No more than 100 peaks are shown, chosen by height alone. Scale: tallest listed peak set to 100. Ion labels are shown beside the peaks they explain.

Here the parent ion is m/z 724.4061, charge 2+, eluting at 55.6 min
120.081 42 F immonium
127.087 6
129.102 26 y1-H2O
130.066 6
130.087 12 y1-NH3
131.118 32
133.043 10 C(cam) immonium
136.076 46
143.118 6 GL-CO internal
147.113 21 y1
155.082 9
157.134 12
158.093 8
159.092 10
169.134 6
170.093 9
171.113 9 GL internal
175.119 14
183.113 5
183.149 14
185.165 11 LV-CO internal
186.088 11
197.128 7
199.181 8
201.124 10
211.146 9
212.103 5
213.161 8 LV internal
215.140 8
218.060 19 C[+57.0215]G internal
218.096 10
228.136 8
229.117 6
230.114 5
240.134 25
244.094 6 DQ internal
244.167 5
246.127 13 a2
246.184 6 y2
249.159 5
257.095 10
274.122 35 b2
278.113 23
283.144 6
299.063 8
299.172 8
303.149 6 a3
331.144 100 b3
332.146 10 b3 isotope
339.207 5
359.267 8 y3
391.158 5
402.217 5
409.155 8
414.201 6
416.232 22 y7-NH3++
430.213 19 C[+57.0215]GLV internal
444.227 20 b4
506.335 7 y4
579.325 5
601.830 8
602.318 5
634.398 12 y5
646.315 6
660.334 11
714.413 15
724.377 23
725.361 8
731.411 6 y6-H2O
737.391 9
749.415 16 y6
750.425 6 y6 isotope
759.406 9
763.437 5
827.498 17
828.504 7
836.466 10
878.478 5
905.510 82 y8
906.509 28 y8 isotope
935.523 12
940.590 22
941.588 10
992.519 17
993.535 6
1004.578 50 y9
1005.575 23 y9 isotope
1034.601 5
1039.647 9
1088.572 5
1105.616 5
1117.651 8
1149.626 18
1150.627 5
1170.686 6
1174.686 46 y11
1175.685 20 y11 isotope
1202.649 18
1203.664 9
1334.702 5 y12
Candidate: IC[+57.0215]GLVGVDQFLVK (very high)
Modified residues: carbamidomethylation on C2 | Elemental formula: C66H110N16O18S | Calculated mass: 1446.7905 Da | Backbone bonds with an ion: 11 of 12 | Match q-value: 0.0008 | Measured neutral mass: 1446.798 Da | Cleavage: one end was not made by the enzyme | Residues whose order the peaks leave open: G6-V7

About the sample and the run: Sample details: organism: Turritopsis sp; material: cyst; treatment: mechanical injury. Proteolytic enzyme: trypsin. Instrument: LTQ Orbitrap, HCD.